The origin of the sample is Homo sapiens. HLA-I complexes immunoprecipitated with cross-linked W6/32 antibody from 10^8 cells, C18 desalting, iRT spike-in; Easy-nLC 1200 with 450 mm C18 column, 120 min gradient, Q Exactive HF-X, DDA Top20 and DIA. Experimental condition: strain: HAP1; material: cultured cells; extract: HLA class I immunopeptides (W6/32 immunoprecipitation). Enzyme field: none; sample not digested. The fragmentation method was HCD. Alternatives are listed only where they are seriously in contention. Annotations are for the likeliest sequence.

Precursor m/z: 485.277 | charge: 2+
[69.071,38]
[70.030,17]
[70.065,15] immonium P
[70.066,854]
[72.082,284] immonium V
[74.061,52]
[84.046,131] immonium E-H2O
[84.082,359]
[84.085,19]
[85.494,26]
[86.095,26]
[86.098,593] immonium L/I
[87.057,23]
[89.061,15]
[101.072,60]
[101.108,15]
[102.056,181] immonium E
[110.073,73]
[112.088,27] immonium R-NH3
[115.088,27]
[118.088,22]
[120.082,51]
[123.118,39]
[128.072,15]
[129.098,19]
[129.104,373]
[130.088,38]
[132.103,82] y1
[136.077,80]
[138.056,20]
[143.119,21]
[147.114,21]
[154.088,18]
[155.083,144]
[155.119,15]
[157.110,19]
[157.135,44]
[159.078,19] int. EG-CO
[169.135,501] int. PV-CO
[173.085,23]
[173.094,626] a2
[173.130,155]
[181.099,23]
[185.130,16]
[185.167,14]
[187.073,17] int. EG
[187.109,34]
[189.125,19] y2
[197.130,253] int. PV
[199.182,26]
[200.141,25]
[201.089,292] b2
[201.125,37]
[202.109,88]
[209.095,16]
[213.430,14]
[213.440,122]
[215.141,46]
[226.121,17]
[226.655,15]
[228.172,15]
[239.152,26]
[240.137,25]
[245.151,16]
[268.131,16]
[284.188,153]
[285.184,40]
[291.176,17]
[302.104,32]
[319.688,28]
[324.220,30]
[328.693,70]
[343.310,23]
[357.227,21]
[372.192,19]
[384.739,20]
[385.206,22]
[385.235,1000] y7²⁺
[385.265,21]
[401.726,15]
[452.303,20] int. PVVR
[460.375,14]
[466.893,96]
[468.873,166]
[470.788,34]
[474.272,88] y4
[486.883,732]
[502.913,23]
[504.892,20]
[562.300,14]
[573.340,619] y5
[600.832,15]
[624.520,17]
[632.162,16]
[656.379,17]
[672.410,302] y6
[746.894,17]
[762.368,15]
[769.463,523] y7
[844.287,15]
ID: AEPVVREGL - 99%
Monoisotopic mass: 968.5291 Da; Source protein: Thioredoxin domain-containing protein 17 (TXNDC17, Q9BRA2)